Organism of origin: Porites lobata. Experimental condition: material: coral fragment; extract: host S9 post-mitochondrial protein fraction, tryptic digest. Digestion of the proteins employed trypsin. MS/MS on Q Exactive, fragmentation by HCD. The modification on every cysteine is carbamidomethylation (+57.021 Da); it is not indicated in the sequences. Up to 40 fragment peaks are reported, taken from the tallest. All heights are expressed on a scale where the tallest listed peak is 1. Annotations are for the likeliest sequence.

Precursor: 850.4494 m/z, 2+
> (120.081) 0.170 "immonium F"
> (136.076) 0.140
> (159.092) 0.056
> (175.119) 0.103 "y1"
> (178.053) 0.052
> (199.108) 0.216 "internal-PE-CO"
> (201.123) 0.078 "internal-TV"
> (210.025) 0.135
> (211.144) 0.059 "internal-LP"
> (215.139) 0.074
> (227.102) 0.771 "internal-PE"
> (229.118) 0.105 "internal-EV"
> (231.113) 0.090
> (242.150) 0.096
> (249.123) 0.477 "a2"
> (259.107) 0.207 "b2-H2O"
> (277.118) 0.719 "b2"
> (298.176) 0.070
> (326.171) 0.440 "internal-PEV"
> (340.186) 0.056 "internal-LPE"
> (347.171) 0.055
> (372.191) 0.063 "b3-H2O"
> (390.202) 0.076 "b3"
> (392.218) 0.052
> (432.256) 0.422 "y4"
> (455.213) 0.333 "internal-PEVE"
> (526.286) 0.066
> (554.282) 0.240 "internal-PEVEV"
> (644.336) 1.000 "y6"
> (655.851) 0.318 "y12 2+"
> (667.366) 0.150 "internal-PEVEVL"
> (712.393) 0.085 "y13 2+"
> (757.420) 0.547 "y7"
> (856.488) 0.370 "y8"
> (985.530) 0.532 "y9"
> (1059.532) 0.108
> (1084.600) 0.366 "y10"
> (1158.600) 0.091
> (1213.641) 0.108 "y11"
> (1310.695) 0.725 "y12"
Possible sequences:
- EFLPEVEVLPDGTVR, probability 0.99
Molecular formula: C77H122N18O25
Monoisotopic mass: 1698.8829 Da
Matched intensity: 89%
Bond coverage: 10 of 14
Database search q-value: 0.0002
Protein's organism: Porites lobata
Residues whose order the peaks leave open: E1-F2, P10-D11, G12-V14